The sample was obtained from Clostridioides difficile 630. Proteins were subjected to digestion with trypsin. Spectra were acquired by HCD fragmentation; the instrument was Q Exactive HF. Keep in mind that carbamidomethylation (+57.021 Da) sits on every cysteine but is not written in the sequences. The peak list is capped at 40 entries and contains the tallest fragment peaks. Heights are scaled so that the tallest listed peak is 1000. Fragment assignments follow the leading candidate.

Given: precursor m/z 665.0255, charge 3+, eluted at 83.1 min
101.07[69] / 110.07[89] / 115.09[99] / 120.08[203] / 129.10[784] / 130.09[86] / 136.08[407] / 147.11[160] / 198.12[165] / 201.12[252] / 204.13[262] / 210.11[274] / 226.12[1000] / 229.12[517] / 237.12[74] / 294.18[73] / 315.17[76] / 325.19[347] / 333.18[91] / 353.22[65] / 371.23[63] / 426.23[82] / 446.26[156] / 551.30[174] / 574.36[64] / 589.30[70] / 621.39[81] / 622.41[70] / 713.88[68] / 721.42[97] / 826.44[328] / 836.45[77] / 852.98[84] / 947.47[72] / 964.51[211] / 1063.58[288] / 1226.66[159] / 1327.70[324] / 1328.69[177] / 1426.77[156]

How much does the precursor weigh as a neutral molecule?
Subtract 1.00728 from the m/z and multiply the result by 3: 1992.055 Da.

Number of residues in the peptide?
The peptide has 17 residues.

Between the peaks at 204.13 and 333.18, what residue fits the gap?
That is a gap of 129.05, so it matches glutamate (E) (residue mass 129.04).

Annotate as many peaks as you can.
y1 +K at 147.11, y2 +G at 204.13, y3 +E at 333.18, y4 +I at 446.26, y5 +K at 574.36, y6 +F at 721.42, y7 +D at 836.45, y8 +Q at 964.51, y9 +V at 1063.58, y10 +Y at 1226.66, y11 +T at 1327.70, y12 +V at 1426.77, y12^2 at 713.88, y14^2 +PQ at 826.44, y14^3 at 551.30, b2 +LD at 229.12, y1-18 at 129.10, y1-17 at 130.09, y3-18 at 315.17, y8-17 at 947.47, a2 at 201.12, int(PQ-28) at 198.12, int(PQ) at 226.12, int(PQV) at 325.19, int(KIE-18) at 353.22, int(KIE) at 371.23, int(PQVT) at 426.23, int(PQVTY) at 589.30, immonium Q at 101.07, immonium F at 120.08, immonium Y at 136.08

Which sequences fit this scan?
{"LDIPQVTYVQDFKIEGK": 0.99}